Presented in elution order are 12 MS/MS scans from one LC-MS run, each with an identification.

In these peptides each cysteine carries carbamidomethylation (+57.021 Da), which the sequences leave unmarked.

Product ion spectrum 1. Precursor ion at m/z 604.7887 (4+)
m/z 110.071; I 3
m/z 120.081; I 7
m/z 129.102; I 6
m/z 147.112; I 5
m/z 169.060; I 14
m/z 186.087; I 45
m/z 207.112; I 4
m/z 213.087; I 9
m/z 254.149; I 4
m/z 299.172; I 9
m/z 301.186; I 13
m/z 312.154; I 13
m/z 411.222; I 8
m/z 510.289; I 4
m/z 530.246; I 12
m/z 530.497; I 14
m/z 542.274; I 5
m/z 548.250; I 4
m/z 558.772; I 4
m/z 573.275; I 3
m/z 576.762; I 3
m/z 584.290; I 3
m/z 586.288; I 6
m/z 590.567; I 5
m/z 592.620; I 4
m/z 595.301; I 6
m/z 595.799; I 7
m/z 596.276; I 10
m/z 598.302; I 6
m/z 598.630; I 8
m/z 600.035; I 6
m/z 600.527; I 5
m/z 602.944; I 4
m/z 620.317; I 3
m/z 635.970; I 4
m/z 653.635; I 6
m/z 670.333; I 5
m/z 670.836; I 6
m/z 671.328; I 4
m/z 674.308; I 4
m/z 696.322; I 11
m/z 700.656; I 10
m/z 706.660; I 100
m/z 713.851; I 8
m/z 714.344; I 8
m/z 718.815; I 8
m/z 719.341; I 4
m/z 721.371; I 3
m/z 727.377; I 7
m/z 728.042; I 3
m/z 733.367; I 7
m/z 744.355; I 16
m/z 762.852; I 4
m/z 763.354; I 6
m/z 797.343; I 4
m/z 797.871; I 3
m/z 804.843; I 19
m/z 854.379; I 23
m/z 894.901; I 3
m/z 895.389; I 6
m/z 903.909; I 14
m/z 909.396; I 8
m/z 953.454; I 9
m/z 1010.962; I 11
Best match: GQIPDVVVGDHIDRDCDSHPGK
Confidence in the match: 90%
Elemental formula: C100H158N32O36S
Calculated mass: 2415.1237 Da
Mass error: +0.8 ppm
Annotated peaks: 147.11 (y1), 301.19 (y3), 718.82 (y12²⁺), 804.84 (y14²⁺), 854.38 (y15²⁺), 903.91 (y16²⁺), 602.94 (y16³⁺), 953.45 (y17²⁺), 635.97 (y17³⁺), 1010.96 (y18²⁺), 674.31 (y18³⁺), 706.66 (y19³⁺), 530.25 (y19⁴⁺), 744.36 (y20³⁺), 186.09 (b2), 299.17 (b3), 129.10 (y1-H2O), 894.90 (y16-H2O²⁺), 169.06 (b2-NH3), 600.53 (p-NH3⁴⁺), 213.09 (internal PD), 312.15 (internal PDV), 411.22 (internal PDVV), 510.29 (internal PDVVV), 110.07 (imm(H)), 530.50 (y19⁴⁺+i)

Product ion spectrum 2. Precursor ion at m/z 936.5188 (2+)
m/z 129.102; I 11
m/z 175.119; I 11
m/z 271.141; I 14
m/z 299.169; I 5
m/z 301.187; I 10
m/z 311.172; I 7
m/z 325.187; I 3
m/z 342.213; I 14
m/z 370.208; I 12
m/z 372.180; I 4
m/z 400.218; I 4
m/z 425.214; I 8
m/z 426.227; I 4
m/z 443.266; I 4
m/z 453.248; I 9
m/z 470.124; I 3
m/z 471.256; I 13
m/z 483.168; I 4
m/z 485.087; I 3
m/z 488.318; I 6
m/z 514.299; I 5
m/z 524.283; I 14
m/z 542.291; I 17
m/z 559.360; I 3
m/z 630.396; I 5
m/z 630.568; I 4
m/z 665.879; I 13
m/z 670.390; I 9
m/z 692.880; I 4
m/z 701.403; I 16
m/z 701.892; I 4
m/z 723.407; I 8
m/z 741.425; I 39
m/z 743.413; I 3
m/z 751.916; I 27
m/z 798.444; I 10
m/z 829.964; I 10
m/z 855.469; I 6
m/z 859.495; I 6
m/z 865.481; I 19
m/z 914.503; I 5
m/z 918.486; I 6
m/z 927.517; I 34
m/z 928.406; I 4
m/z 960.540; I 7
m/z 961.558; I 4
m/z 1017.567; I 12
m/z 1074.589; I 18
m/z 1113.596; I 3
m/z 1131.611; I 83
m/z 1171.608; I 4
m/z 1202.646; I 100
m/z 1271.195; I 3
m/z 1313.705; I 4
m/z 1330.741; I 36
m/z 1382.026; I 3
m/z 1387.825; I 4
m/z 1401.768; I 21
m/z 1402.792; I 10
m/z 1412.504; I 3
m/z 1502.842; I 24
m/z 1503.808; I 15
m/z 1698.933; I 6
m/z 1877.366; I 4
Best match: AAAGVTAKAGGGTSAAAASLIR
Confidence in the match: 99%
Elemental formula: C78H138N26O27
Calculated mass: 1871.0225 Da
Mass error: +0.3 ppm
Annotated peaks: 175.12 (y1), 488.32 (y4), 559.36 (y5), 630.40 (y6), 859.50 (y9), 960.54 (y10), 1017.57 (y11), 1074.59 (y12), 1131.61 (y13), 1202.65 (y14), 1330.74 (y15), 665.88 (y15²⁺), 1401.77 (y16), 1502.84 (y17), 751.92 (y17²⁺), 829.96 (y19²⁺), 865.48 (y20²⁺), 271.14 (b4), 370.21 (b5), 471.26 (b6), 542.29 (b7), 670.39 (b8), 741.43 (b9), 798.44 (b10), 855.47 (b11), 1171.61 (b15), 1113.60 (y13-H2O), 692.88 (y16-NH3²⁺), 743.41 (y17-NH3²⁺), 453.25 (b6-H2O), 524.28 (b7-H2O), 723.41 (b9-H2O), 342.21 (a5), 514.30 (a7), 927.52 (p-H2O²⁺), 299.17 (internal AAGV), 301.19 (internal TAK)

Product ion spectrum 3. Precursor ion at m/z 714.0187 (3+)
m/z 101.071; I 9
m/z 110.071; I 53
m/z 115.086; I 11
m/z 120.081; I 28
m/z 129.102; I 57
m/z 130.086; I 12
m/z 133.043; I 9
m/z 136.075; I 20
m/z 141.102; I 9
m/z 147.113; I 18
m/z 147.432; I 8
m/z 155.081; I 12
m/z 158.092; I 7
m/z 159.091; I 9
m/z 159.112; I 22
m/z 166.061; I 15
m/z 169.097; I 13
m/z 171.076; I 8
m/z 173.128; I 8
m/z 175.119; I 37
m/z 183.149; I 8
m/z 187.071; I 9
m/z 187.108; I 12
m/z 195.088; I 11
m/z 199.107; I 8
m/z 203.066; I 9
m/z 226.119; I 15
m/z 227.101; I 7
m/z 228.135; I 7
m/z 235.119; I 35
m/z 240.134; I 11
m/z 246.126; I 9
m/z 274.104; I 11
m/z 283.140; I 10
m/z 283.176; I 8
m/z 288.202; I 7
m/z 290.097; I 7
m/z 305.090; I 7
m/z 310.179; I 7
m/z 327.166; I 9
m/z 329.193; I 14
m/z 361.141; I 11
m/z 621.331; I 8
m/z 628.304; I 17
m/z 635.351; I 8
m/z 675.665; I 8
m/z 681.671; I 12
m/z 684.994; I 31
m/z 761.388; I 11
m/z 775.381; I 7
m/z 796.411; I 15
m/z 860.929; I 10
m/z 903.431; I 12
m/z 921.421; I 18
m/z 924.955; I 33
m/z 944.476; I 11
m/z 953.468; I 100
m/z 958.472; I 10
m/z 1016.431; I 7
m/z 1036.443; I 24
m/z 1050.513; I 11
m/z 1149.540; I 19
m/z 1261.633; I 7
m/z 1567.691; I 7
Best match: PHGGAEASGGLRFGASAAQGWR
Confidence in the match: 90%
Elemental formula: C92H138N32O28
Calculated mass: 2139.0358 Da
Mass error: -0.7 ppm
Annotated peaks: 175.12 (y1), 775.38 (y7), 903.43 (y9), 1050.51 (y10), 796.41 (y16²⁺), 860.93 (y17²⁺), 924.96 (y19²⁺), 953.47 (y20²⁺), 681.67 (y21³⁺), 235.12 (b2), 158.09 (y1-NH3), 944.48 (y20-H2O²⁺), 228.14 (internal GGL), 101.07 (imm(Q)), 110.07 (imm(H)), 120.08 (imm(F)), 159.09 (imm(W))

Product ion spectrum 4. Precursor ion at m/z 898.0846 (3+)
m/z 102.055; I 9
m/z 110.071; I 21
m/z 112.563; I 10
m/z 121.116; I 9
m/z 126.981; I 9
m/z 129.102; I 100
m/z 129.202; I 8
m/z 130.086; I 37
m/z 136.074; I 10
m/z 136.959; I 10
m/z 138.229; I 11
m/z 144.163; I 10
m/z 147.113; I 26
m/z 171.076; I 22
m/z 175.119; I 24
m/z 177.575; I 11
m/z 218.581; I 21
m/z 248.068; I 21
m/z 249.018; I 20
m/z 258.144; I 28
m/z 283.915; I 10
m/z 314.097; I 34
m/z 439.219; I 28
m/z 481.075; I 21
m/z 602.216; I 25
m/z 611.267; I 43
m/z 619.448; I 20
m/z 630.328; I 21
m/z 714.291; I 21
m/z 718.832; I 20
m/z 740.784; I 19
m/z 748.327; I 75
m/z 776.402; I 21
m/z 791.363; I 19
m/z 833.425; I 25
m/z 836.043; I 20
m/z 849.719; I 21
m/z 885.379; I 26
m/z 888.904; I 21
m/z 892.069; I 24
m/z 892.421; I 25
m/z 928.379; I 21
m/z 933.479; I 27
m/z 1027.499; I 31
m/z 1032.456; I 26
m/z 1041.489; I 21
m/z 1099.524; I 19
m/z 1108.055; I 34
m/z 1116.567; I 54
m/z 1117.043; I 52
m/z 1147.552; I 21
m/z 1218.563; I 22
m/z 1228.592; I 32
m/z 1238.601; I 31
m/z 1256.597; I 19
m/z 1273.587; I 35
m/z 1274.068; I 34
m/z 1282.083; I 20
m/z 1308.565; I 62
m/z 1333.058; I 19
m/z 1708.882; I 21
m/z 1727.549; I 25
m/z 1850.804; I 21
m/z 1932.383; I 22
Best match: ESDEPFRPVQAKFEFHHGDYEK
Confidence in the match: 99%
Elemental formula: C122H170N32O38
Calculated mass: 2691.2354 Da
Mass error: -1.3 ppm
Annotated peaks: 147.11 (y1), 439.22 (y3), 611.27 (y5), 748.33 (y6), 885.38 (y7), 1032.46 (y8), 1308.57 (y10), 718.83 (y11²⁺), 1116.57 (y18²⁺), 1238.60 (y20²⁺), 1282.08 (y21²⁺), 1256.60 (b11), 1041.49 (b17²⁺), 1273.59 (b21²⁺), 129.10 (y1-H2O), 130.09 (y1-NH3), 258.14 (y2-H2O), 1108.06 (y18-NH3²⁺), 314.10 (b3-H2O), 102.06 (a1), 1228.59 (a11), 892.07 (p-H2O³⁺), 892.42 (p-NH3³⁺), 110.07 (imm(H)), 136.07 (imm(Y))

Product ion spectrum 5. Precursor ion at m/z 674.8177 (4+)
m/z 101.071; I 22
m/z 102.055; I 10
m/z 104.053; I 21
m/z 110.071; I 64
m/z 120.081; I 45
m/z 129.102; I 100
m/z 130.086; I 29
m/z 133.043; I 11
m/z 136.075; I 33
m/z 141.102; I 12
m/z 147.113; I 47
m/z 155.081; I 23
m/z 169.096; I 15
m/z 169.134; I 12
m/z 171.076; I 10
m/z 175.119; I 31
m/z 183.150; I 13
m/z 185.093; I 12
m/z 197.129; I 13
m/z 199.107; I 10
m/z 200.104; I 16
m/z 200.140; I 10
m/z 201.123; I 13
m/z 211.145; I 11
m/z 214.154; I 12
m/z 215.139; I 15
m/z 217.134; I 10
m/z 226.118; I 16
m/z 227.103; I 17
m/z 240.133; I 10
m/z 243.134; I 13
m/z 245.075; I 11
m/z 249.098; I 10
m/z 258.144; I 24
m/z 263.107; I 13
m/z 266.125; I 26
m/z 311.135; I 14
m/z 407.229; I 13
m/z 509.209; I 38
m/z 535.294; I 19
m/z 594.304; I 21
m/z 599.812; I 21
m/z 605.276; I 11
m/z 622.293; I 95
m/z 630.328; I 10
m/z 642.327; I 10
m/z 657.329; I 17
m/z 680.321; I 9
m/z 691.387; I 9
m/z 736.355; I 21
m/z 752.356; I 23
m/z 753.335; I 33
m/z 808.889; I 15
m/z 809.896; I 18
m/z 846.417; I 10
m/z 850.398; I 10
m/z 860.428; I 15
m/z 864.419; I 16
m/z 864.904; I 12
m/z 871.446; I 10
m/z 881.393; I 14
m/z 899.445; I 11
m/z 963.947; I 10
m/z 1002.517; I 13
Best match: HQENLMQAQLEDEQAQREELEK
Confidence in the match: 90%
Elemental formula: C110H178N34O43S
Calculated mass: 2695.2508 Da
Mass error: -3.4 ppm
Annotated peaks: 147.11 (y1), 1002.52 (y8), 808.89 (y13²⁺), 266.13 (b2), 509.21 (b4), 622.29 (b5), 753.34 (b6), 881.39 (b7), 129.10 (y1-H2O), 130.09 (y1-NH3), 258.14 (y2-H2O), 963.95 (y16-NH3²⁺), 249.10 (b2-NH3), 101.07 (imm(Q)), 102.06 (imm(E)), 104.05 (imm(M)), 110.07 (imm(H))

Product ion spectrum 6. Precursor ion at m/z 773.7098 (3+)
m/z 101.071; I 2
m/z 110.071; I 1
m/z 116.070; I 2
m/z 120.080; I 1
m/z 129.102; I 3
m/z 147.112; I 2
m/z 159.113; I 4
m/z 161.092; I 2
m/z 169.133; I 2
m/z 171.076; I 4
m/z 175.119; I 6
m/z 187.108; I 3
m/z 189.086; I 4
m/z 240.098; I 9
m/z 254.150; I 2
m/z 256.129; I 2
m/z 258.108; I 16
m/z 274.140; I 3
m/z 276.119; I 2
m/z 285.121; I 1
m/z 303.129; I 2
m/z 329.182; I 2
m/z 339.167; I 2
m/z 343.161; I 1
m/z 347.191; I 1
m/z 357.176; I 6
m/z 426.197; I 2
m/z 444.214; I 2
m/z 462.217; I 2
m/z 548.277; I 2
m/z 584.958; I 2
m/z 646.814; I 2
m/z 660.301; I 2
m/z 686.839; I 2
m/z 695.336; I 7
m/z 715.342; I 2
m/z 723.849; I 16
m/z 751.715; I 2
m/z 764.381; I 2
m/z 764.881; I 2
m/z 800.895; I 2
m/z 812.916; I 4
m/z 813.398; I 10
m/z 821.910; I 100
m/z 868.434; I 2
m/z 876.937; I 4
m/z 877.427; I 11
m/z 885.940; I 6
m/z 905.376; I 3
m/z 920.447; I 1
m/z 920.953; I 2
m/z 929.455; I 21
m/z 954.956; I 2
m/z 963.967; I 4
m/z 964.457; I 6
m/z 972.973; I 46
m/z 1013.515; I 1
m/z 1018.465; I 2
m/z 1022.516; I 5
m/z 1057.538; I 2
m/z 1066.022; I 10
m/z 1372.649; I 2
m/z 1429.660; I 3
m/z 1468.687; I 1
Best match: STSVSSQPVGPGSLLSSCCPRR
Confidence in the match: 90%
Elemental formula: C93H159N31O34S2
Calculated mass: 2318.1107 Da
Mass error: -1.4 ppm
Annotated peaks: 175.12 (y1), 646.81 (y11²⁺), 695.34 (y12²⁺), 723.85 (y13²⁺), 821.91 (y15²⁺), 885.94 (y16²⁺), 929.46 (y17²⁺), 972.97 (y18²⁺), 1066.02 (y20²⁺), 189.09 (b2), 276.12 (b3), 462.22 (b5), 905.38 (y7-NH3), 1372.65 (y12-NH3), 1429.66 (y13-NH3), 715.34 (y13-NH3²⁺), 764.38 (y14-H2O²⁺), 813.40 (y15-NH3²⁺), 876.94 (y16-H2O²⁺), 877.43 (y16-NH3²⁺), 920.45 (y17-H2O²⁺), 963.97 (y18-H2O²⁺), 964.46 (y18-NH3²⁺), 171.08 (b2-H2O), 258.11 (b3-H2O), 357.18 (b4-H2O), 161.09 (a2), 159.11 (internal SV-CO), 187.11 (internal SV), 254.15 (internal PVG), 256.13 (internal SVS-H2O), 274.14 (internal SVS), 285.12 (internal SSQ-H2O), 303.13 (internal SSQ), 101.07 (imm(Q)), 764.88 (y14-H2O²⁺+i), 920.95 (y17-H2O²⁺+i)

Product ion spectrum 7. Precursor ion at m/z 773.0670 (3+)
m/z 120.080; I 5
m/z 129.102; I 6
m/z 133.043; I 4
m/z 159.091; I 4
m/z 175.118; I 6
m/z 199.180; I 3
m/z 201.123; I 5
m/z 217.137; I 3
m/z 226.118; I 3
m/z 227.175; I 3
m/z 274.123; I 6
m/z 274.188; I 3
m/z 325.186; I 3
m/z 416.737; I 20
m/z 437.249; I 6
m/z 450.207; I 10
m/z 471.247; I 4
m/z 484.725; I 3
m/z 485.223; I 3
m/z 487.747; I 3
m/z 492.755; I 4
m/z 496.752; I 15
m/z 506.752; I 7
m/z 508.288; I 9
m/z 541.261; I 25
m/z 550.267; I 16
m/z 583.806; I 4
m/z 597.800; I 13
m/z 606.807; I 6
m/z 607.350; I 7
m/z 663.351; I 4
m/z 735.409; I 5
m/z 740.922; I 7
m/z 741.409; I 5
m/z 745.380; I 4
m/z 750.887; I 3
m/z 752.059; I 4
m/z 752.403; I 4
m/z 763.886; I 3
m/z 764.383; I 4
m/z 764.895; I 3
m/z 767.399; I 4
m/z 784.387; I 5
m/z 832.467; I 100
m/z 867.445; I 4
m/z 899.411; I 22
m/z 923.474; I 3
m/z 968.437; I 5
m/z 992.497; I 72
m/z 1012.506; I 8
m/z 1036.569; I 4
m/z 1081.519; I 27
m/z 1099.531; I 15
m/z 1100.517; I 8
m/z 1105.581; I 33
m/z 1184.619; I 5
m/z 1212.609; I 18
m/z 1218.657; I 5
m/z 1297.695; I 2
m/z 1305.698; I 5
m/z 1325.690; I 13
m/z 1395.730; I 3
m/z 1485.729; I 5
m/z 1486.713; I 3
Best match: GAWRGGGAADLSLLCPQVAYVR
Confidence in the match: 99%
Elemental formula: C102H161N31O29S
Calculated mass: 2316.1797 Da
Mass error: -0.2 ppm
Annotated peaks: 175.12 (y1), 274.19 (y2), 437.25 (y3), 508.29 (y4), 607.35 (y5), 735.41 (y6), 832.47 (y7), 416.74 (y7²⁺), 992.50 (y8), 496.75 (y8²⁺), 1105.58 (y9), 1218.66 (y10), 1305.70 (y11), 767.40 (y13²⁺), 471.25 (b4), 784.39 (b9), 899.41 (b10), 450.21 (b10²⁺), 1012.51 (b11), 506.75 (b11²⁺), 1099.53 (b12), 550.27 (b12²⁺), 1212.61 (b13), 606.81 (b13²⁺), 1325.69 (b14), 663.35 (b14²⁺), 1485.73 (b15), 1081.52 (b12-H2O), 541.26 (b12-H2O²⁺), 597.80 (b13-H2O²⁺), 1184.62 (a13), 1297.70 (a14), 199.18 (internal LL-CO), 201.12 (internal LS), 226.12 (internal PQ), 227.18 (internal LL), 274.12 (internal LC), 325.19 (internal PQV), 133.04 (imm(C(cam))), 159.09 (imm(W))

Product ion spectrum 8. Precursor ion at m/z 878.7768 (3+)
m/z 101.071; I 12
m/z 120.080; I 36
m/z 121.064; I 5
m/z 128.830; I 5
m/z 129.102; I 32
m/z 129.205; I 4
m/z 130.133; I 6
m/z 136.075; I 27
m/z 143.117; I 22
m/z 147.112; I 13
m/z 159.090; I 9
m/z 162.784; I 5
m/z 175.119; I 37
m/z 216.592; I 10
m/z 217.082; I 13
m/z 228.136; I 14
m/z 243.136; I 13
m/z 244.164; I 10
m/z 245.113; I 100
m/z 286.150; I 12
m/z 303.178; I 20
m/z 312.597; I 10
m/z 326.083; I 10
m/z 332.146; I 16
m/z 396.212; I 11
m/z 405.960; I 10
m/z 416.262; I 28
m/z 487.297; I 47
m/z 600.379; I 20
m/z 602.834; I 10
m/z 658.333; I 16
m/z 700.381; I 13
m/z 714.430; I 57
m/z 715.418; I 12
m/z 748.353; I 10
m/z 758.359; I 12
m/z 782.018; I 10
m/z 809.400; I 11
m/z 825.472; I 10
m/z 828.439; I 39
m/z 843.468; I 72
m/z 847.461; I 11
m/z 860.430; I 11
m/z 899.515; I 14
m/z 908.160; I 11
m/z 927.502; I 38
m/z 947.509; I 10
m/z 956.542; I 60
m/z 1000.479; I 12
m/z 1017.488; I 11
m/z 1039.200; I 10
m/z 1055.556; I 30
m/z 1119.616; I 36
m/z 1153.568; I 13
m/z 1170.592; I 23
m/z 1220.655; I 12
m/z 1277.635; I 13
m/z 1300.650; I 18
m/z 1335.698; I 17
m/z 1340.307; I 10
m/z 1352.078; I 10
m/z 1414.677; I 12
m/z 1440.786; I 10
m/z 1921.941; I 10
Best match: GLPRFEQVQDEDTYLENLAIQR
Confidence in the match: 99%
Elemental formula: C115H180N32O39
Calculated mass: 2633.3085 Da
Mass error: +0.0 ppm
Annotated peaks: 175.12 (y1), 303.18 (y2), 416.26 (y3), 487.30 (y4), 600.38 (y5), 714.43 (y6), 843.47 (y7), 956.54 (y8), 1119.62 (y9), 1220.66 (y10), 1335.70 (y11), 700.38 (b6), 828.44 (b7), 927.50 (b8), 1055.56 (b9), 1170.59 (b10), 1414.68 (b12), 758.36 (b13²⁺), 286.15 (y2-NH3), 825.47 (y7-H2O), 1153.57 (b10-NH3), 143.12 (a2), 899.52 (a8), 217.08 (internal DT), 228.14 (internal QV), 243.14 (internal LE), 658.33 (internal PRFEQ), 101.07 (imm(Q)), 120.08 (imm(F)), 136.08 (imm(Y))

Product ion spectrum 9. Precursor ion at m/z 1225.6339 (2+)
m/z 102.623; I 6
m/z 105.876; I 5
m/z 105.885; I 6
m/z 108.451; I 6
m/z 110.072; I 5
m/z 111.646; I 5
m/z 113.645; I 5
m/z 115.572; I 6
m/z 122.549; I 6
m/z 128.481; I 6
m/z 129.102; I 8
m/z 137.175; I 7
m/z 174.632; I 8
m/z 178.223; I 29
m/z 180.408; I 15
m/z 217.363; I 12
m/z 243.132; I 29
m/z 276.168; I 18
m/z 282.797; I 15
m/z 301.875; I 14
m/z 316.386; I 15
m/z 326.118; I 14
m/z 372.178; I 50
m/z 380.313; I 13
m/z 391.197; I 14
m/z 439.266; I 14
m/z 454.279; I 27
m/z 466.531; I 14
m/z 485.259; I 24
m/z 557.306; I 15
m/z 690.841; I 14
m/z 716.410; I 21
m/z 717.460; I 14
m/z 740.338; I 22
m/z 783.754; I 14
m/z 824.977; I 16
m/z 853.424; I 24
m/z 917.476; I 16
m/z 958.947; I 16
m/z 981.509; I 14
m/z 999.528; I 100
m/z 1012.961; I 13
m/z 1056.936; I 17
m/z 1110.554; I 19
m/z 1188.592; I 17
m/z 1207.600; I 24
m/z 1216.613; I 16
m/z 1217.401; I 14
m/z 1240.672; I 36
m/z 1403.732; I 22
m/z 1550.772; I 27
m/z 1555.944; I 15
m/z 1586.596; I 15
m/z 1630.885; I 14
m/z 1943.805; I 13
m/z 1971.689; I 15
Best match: LEELLNSTFYLQPADVYGHLK
Confidence in the match: 90%
Elemental formula: C114H172N26O34
Calculated mass: 2449.2529 Da
Mass error: +0.1 ppm
Annotated peaks: 454.28 (y4), 716.41 (y6), 999.53 (y9), 1240.67 (y11), 1403.73 (y12), 243.13 (b2), 372.18 (b3), 485.26 (b4), 129.10 (y1-H2O), 981.51 (y9-H2O), 1110.55 (y10-NH3), 110.07 (imm(H))

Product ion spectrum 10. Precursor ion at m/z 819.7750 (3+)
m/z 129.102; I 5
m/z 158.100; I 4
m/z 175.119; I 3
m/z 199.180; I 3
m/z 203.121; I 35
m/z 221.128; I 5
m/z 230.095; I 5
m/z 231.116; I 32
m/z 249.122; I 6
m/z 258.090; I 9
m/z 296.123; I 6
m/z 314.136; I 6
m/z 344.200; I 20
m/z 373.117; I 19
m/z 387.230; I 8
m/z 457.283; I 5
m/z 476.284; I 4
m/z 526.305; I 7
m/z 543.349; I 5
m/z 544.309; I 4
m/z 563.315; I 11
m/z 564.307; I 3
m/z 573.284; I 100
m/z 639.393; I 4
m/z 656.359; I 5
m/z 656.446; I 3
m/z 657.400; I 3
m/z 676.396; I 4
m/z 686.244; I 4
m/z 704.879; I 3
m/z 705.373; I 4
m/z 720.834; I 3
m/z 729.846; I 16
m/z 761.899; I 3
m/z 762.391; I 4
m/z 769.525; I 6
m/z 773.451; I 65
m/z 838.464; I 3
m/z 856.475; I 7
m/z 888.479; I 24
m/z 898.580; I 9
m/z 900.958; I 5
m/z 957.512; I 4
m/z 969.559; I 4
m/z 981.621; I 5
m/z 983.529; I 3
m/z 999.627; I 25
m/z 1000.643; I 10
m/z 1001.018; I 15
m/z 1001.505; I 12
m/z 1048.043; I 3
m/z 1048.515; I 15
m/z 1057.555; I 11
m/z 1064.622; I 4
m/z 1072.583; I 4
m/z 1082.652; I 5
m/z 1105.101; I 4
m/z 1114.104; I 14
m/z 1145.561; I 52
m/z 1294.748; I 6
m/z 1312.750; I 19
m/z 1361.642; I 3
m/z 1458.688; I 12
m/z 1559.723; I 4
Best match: MVLLSLKLTPSEPCDPLSSTLR
Confidence in the match: 99%
Elemental formula: C107H185N27O34S2
Calculated mass: 2456.3019 Da
Mass error: +0.5 ppm
Annotated peaks: 175.12 (y1), 476.28 (y4), 563.32 (y5), 676.40 (y6), 773.45 (y7), 387.23 (y7²⁺), 888.48 (y8), 1048.52 (y9), 1145.56 (y10), 573.28 (y10²⁺), 1361.64 (y12), 1458.69 (y13), 729.85 (y13²⁺), 1559.72 (y14), 900.96 (y16²⁺), 957.51 (y17²⁺), 1001.02 (y18²⁺), 1057.56 (y19²⁺), 705.37 (y19³⁺), 1114.10 (y20²⁺), 231.12 (b2), 344.20 (b3), 457.28 (b4), 657.40 (b6), 898.58 (b8), 999.63 (b9), 1312.75 (b12), 1105.10 (y20-H2O²⁺), 526.31 (b5-H2O), 639.39 (b6-H2O), 981.62 (b9-H2O), 1294.75 (b12-H2O), 203.12 (a2), 230.10 (internal PC-CO), 258.09 (internal PC), 296.12 (internal PSE-H2O), 314.14 (internal PSE), 373.12 (internal PCD), 686.24 (internal PSEPCD)

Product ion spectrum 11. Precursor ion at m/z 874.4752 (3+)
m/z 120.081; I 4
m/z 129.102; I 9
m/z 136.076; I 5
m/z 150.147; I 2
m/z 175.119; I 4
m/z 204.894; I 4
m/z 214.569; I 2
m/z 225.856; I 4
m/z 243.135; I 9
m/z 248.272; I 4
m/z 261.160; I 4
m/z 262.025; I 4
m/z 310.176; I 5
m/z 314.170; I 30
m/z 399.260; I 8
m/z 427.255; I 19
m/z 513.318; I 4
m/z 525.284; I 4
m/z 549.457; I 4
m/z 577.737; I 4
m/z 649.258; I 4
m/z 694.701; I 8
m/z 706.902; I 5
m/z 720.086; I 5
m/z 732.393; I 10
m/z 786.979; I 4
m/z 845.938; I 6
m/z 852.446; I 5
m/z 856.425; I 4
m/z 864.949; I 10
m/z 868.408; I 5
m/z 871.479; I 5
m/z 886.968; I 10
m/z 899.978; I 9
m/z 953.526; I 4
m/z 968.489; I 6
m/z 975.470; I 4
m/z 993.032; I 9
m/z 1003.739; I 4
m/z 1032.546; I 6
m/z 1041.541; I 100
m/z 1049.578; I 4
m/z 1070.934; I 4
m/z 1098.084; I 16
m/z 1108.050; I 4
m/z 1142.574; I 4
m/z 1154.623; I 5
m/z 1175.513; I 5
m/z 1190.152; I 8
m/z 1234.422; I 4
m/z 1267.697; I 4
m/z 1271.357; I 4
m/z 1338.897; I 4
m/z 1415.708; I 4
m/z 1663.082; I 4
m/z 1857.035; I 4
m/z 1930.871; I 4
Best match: IEAILPWGPTDIDHWKQVLVYK
Confidence in the match: 90%
Elemental formula: C126H189N29O32
Calculated mass: 2620.4053 Da
Mass error: -0.6 ppm
Annotated peaks: 310.18 (y2), 871.48 (y14²⁺), 899.98 (y15²⁺), 993.03 (y16²⁺), 1041.54 (y17²⁺), 1098.08 (y18²⁺), 1154.62 (y19²⁺), 1190.15 (y20²⁺), 243.14 (b2), 314.17 (b3), 427.26 (b4), 129.10 (y1-H2O), 1032.55 (y17-H2O²⁺), 399.26 (a4), 136.08 (imm(Y))

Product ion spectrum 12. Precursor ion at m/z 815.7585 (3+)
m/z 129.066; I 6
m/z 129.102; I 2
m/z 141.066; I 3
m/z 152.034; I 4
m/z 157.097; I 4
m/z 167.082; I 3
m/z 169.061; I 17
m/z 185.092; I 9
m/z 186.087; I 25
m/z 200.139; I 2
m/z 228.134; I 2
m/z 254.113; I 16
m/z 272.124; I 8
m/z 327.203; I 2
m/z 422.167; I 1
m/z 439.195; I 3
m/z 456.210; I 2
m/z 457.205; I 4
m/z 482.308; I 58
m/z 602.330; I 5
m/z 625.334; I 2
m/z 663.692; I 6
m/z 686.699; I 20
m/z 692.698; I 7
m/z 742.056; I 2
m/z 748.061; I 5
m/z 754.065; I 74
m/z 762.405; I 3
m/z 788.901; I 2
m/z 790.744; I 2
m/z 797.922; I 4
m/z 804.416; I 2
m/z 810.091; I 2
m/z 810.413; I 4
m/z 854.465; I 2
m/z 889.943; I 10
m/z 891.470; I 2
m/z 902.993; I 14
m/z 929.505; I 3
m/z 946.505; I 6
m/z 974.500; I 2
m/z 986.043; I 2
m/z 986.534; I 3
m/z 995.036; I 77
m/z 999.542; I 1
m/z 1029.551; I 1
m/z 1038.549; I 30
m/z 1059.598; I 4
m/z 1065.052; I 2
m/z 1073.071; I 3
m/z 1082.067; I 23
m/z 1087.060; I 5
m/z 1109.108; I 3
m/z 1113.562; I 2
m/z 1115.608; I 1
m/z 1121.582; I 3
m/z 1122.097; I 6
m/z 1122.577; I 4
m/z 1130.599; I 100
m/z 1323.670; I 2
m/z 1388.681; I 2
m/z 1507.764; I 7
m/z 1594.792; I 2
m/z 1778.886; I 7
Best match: GQPSSPSPLAYMLSLYRDPLPR
Confidence in the match: 90%
Elemental formula: C110H173N29O32S
Calculated mass: 2444.2522 Da
Mass error: +0.6 ppm
Annotated peaks: 482.31 (y4), 762.41 (y12²⁺), 797.92 (y13²⁺), 854.47 (y14²⁺), 902.99 (y15²⁺), 946.51 (y16²⁺), 995.04 (y17²⁺), 1038.55 (y18²⁺), 1082.07 (y19²⁺), 1130.60 (y20²⁺), 754.07 (y20³⁺), 186.09 (b2), 457.21 (b5), 1029.55 (y18-H2O²⁺), 1073.07 (y19-H2O²⁺), 1121.58 (y20-H2O²⁺), 169.06 (b2-NH3), 439.20 (b5-H2O), 157.10 (internal PS-CO), 167.08 (internal PS-H2O), 185.09 (internal PS), 254.11 (internal PSS-H2O), 272.12 (internal PSS), 456.21 (internal PSSPS)

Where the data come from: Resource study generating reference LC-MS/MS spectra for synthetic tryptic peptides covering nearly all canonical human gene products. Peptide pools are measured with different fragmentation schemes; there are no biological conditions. Conditions of this sample: run type: standard. MS2 fragmentation method: HCD. No biological sample was used; the peptides were synthesised.